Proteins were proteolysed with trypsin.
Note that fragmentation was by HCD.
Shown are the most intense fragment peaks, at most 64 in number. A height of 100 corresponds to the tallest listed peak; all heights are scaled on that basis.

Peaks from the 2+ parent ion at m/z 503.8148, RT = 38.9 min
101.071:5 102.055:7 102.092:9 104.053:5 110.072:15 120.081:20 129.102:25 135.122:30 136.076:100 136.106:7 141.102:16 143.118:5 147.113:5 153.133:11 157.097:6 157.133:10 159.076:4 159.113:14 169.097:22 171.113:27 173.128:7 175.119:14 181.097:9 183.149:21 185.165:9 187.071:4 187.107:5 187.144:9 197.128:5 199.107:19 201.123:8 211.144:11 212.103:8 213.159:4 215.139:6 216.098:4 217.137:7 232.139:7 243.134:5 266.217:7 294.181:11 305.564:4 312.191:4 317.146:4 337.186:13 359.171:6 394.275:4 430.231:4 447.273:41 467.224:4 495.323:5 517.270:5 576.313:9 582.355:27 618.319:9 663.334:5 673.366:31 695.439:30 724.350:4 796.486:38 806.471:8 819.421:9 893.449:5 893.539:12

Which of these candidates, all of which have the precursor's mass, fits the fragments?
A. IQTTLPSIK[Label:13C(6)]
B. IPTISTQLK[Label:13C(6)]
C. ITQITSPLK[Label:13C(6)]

IPTISTQLK[Label:13C(6)], candidate B.

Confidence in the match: 99%
Matched peaks: Imm-Q 101.07; y1-H2O+ 135.12; y1-NH3+ 136.11; y1+ 153.13; a2+ 183.15; b2+ 211.14; y2+ 266.22; b3-H2O+ 294.18; b3+ 312.19; int STQ 317.15; y3+ 394.28; int ISTQ 430.23; y8++ 447.27; y4+ 495.32; y5+ 582.36; y6+ 695.44; y7+ 796.49; y8+ 893.54